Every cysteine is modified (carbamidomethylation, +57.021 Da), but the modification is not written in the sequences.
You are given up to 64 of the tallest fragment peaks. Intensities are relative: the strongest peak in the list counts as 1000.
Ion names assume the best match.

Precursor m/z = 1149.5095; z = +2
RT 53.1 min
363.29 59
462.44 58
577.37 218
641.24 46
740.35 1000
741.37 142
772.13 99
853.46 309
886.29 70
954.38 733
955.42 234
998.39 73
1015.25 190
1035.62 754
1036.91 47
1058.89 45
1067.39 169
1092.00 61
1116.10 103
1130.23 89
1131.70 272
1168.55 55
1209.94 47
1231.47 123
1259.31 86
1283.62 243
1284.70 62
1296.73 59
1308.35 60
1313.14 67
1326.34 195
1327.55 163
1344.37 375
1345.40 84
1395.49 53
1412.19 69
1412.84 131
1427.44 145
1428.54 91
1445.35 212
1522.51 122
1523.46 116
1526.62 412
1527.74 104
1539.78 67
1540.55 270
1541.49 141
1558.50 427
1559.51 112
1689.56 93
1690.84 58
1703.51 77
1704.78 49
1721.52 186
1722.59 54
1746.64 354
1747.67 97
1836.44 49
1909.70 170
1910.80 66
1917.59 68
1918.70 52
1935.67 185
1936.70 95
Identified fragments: [(740.35, "y_6"), (853.46, "y_7 +I"), (954.38, "y_8 +T"), (1067.39, "y_9 +L"), (1168.55, "y_10 +T"), (1283.62, "y_11 +D"), (1526.62, "y_13 +NE"), (1689.56, "y_14 +Y"), (1746.64, "y_15 +G"), (1909.70, "y_16 +Y"), (1035.62, "y_17++ +C"), (1092.00, "y_18++ +I"), (772.13, "b_6"), (886.29, "b_7 +N"), (1015.25, "b_8 +E"), (1130.23, "b_9 +D"), (1231.47, "b_10 +T"), (1344.37, "b_11 +L"), (1445.35, "b_12 +T"), (1558.50, "b_13 +I"), (1721.52, "b_14 +Y"), (1935.67, "b_16 +DV"), (1395.49, "y_12-NH3"), (998.39, "b_8-NH3"), (1326.34, "b_11-H2O"), (1427.44, "b_12-H2O"), (1540.55, "b_13-H2O"), (1703.51, "b_14-H2O"), (1917.59, "b_16-H2O"), (741.37, "y_6 isotope"), (1284.70, "y_11 isotope"), (1345.40, "b_11 isotope"), (1428.54, "b_12-H2O isotope"), (1527.74, "y_13 isotope"), (1559.51, "b_13 isotope"), (1722.59, "b_14 isotope"), (1747.67, "y_15 isotope"), (1910.80, "y_16 isotope"), (1936.70, "b_16 isotope")]
Matches: {"DICYGYNEDTLTIYDVTDK": "99%"}
PTMs: only the fixed ones; Molecular formula: C100H148N22O38S; Theoretical neutral mass: 2297.0046 Da; Matched intensity: 77%; Measured neutral mass: 2297.004 Da

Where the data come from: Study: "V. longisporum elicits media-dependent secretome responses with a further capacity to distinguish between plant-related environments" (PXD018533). Sample source (organism): Verticillium longisporum. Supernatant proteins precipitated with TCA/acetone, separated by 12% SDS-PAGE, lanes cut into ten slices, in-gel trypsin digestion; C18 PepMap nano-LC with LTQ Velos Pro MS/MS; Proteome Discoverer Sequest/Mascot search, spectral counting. Conditions of this sample: strain: Vl43; material: culture supernatant (exoproteome); medium: simulated xylem medium; time: 4 days in test medium after 4 days pre-culture. The proteins underwent trypsin digestion. How were the spectra acquired? On LTQ Orbitrap Velos, using CID. Low-resolution MS/MS; allow 0.5 m/z on fragment masses.